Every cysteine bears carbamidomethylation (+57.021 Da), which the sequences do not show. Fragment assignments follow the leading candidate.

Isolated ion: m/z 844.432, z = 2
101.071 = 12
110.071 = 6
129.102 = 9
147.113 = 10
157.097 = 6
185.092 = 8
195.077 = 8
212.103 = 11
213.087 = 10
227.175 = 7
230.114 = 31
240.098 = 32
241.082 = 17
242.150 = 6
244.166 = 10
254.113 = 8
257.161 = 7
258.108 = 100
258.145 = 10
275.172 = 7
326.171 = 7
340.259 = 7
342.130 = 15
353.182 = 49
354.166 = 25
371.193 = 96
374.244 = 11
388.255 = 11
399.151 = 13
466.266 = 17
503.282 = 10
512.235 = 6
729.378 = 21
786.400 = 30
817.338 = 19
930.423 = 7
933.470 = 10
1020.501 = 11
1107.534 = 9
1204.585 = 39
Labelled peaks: 147.113 [y(1) +K], 275.172 [y(2) +Q], 388.255 [y(3) +L], 503.282 [y(4) +D], 729.378 [y(6) +PE], 786.400 [y(7) +G], 933.470 [y(8) +F], 1020.501 [y(9) +S], 1107.534 [y(10) +S], 1204.585 [y(11) +P], 258.108 [b(2) +QE], 371.193 [b(3) +L], 129.102 [y(1)-H2O], 257.161 [y(2)-H2O], 258.145 [y(2)-NH3], 240.098 [b(2)-H2O], 241.082 [b(2)-NH3], 353.182 [b(3)-H2O], 354.166 [b(3)-NH3], 466.266 [b(4)-H2O], 101.071 [a(1)], 230.114 [a(2)], 157.097 [PS-CO internal], 185.092 [PS internal], 227.175 [LL internal], 242.150 [LQ internal], 342.130 [PED internal], 399.151 [GPED internal]
Likeliest peptide: QELLPSSFGPEDLQK
Confidence: 0.99
Elemental formula: C75H118N18O26
Calculated monoisotopic mass: 1686.8465 Da
From protein: Cytidine deaminase (CDA, P32320)
Organism: Homo sapiens
Measured neutral mass: 1686.849 Da

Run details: This one is from Homo sapiens. Conditions of this sample: clinical group: histologically normal; time: adult; material: monocytes; extract: basic reversed-phase peptide fractionation; method: basic reversed-phase fractionation, LTQ Orbitrap Velos; fraction: 05. The spectra were recorded with HCD fragmentation.